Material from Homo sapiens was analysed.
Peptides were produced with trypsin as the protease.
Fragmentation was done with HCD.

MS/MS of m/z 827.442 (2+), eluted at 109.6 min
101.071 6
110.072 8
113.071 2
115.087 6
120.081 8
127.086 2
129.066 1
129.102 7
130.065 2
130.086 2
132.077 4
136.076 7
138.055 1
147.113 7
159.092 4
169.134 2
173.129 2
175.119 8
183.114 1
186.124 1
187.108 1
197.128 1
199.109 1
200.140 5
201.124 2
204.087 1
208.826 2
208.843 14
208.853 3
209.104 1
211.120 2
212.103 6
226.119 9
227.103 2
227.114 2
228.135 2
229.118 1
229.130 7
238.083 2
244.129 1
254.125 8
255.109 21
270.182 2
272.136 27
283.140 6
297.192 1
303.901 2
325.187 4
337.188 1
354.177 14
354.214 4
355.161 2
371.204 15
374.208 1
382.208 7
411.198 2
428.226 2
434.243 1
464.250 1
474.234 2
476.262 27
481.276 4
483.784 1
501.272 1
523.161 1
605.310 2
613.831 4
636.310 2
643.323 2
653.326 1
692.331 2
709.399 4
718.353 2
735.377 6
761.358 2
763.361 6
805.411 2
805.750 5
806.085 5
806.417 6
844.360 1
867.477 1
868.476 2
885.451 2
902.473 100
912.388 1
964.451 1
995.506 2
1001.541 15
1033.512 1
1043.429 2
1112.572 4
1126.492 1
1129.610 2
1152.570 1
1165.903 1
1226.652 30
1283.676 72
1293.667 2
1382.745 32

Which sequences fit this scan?
1. NR(+0.98)VGPQVPLSEPGFR (very high, 98%)

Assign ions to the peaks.
902.473 → y(8)
1283.676 → y(12)
1382.745 → y(13)
1226.652 → y(11)
476.262 → y(4)
272.136 → b(2)
255.109 → b(2)-NH3
1001.541 → y(9)
371.204 → b(3)
354.177 → b(3)-NH3
226.119 → PQ internal
175.119 → y(1)
254.125 → b(2)-H2O
120.081 → imm F
382.208 → VGPQ internal
101.071 → imm Q
735.377 → b(7)-NH3
283.140 → GPQ internal
200.140 → QV-CO internal
325.187 → PQV internal
1112.572 → y(10)-NH3
613.831 → y(11)^2
692.331 → y(6)
1129.610 → y(10)
605.310 → y(5)
428.226 → b(4)
411.198 → b(4)-NH3
636.310 → b(6)-NH3
885.451 → y(8)-NH3
169.134 → VP-CO internal
201.124 → LS internal
228.135 → QV internal
227.103 → EP internal
173.129 → LS-CO internal
197.128 → VP internal
501.272 → y(9)^2
199.109 → EP-CO internal
183.114 → LS-H2O internal